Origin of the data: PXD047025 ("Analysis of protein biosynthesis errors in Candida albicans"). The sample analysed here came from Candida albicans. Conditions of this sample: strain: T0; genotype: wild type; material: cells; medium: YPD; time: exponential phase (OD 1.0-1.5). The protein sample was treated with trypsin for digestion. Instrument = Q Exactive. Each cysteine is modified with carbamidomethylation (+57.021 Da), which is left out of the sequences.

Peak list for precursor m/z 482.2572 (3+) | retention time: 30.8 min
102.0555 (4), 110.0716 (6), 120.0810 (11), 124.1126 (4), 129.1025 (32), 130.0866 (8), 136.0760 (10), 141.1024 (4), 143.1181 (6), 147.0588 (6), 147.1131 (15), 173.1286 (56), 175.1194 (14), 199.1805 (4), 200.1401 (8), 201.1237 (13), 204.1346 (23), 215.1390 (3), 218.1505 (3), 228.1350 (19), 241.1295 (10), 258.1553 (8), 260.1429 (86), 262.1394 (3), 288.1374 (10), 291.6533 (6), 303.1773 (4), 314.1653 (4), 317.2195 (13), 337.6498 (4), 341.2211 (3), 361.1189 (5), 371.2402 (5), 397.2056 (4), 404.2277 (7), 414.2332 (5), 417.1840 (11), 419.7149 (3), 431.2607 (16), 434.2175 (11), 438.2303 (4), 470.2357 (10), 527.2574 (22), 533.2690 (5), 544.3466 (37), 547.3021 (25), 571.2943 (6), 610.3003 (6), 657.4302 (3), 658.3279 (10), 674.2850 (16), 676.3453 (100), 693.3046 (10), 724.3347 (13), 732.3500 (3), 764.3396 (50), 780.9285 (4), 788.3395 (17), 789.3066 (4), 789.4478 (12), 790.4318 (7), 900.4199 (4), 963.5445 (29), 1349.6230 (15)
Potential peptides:
1) TRPDGM(+15.99)NIINIGK, probability 0.99
Cleavages seen: 10 of 12
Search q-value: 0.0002
From protein: Small ribosomal subunit protein uS2 (RPS0, O42817)
Measured neutral mass: 1443.750 Da
Matched peaks:
m/z 129.1025: y1-H2O
m/z 130.0866: y1-NH3
m/z 147.1131: y1
m/z 204.1346: y2
m/z 241.1295: b2-NH3
m/z 258.1553: b2
m/z 317.2195: y3
m/z 337.6498: b6^2
m/z 341.2211: int. NII
m/z 414.2332: y4-NH3
m/z 431.2607: y4
m/z 470.2357: b4
m/z 527.2574: b5
m/z 544.3466: y5
m/z 657.4302: y6
m/z 724.3347: b7-CH4SO
m/z 788.3395: b7